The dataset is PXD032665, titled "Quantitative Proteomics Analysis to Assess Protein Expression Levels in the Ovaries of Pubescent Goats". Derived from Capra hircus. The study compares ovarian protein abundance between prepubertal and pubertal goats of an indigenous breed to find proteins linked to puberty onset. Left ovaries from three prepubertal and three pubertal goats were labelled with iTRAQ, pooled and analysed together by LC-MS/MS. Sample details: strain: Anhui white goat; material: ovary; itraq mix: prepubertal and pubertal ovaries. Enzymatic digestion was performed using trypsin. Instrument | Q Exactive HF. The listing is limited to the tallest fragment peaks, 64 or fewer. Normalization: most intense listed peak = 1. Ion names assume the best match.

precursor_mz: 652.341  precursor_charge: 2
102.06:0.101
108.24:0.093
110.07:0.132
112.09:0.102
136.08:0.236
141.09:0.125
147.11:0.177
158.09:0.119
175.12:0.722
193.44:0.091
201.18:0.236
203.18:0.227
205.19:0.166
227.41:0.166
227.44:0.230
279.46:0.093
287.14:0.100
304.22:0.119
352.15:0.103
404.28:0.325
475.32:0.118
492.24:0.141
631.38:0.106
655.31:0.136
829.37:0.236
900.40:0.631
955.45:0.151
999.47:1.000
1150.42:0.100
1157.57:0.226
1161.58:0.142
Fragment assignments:
102.06: immonium E
112.09: immonium R-NH3
136.08: immonium Y
158.09: y1-NH3
175.12: y1
287.14: y2-NH3
352.15: int(YST)
404.28: b1
475.32: b2
492.24: y4
631.38: b4-H2O
655.31: y5
829.37: y7
900.40: y8
Call: [iTRAQ8plex]-VASSYSTER
How sure: 98%
Chemical formula: C48[13C]7H90N15[15N]O20
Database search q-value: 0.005
Species: Capra hircus